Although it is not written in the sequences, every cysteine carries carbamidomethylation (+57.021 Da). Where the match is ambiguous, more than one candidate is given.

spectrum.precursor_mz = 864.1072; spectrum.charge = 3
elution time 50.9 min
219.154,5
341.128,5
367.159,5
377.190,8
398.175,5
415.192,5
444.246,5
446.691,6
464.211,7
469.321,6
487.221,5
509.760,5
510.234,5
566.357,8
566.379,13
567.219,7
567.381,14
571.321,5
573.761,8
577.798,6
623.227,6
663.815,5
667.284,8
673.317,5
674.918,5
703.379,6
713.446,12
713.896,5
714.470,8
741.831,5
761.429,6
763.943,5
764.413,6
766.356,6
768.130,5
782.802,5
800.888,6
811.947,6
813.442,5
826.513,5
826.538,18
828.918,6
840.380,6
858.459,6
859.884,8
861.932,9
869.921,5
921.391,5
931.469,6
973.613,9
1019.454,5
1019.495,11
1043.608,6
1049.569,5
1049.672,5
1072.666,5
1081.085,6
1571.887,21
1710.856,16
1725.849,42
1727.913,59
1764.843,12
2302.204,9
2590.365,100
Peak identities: 469.321 [y4] | 566.357 [y5] | 713.446 [y6] | 826.513 [y7] | 973.613 [y8] | 1072.666 [y9] | 1571.887 [y14] | 2302.204 [y20] | 1019.454 [b8] | 510.234 [b8++] | 1764.843 [b15] | 663.815 [b11-H2O++] | 858.459 [precursor-NH3+++]
Likeliest peptide: CKPCICTVPEVSSVFIFPPKPK [0.80]; else other [0.20]
Measured neutral mass: 2589.300 Da

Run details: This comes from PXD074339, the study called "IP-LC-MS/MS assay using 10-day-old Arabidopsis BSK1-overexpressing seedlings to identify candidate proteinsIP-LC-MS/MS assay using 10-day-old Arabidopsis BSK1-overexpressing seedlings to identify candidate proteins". The sample material stems from Arabidopsis thaliana. Sample conditions: material: seedlings; time: 10 days; extract: anti-GFP immunoprecipitation. Proteolytic enzyme: trypsin. Which instrument and fragmentation? timsTOF Pro and CID.